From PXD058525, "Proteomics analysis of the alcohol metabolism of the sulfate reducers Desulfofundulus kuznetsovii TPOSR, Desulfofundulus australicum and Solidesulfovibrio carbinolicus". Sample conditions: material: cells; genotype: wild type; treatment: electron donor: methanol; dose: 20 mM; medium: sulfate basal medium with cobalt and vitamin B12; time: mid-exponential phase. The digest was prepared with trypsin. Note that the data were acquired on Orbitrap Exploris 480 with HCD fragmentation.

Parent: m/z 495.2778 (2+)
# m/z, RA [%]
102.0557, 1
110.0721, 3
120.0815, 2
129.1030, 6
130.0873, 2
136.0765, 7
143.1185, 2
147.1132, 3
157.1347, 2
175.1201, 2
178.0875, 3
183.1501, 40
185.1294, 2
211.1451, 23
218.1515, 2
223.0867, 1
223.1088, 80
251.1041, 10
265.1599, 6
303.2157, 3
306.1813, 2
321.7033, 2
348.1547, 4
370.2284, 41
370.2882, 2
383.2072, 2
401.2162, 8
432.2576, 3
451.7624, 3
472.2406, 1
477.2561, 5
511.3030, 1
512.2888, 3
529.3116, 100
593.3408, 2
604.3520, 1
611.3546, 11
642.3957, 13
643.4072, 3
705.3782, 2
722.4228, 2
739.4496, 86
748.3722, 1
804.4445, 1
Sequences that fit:
  SYPLPERK (confidence 0.99)
PTMs: none; Molecular formula: C45H72N12O13; Theoretical neutral mass: 988.5342 Da; Precursor error: +6.9 ppm; Bonds covered: 7 of 7; Protein: Uncharacterized protein (C3Y92_12015, A0A4P6HL55); Observed mass: 988.541 Da; Stretches of unproven order: none
Marked peaks:
- 147.1132: y1
- 303.2157: y2
- 432.2576: y3
- 529.3116: y4
- 265.1599: y4^2
- 642.3957: y5
- 321.7033: y5^2
- 739.4496: y6
- 370.2284: y6^2
- 451.7624: y7^2
- 251.1041: b2
- 348.1547: b3
- 129.1030: y1-H2O
- 130.0873: y1-NH3
- 511.3030: y4-H2O
- 512.2888: y4-NH3
- 722.4228: y6-NH3
- 223.1088: a2
- 183.1501: internal PL-CO
- 211.1451: internal PL
- 383.2072: internal PER
- 593.3408: internal PLPER
- 102.0557: imm. E
- 136.0765: imm. Y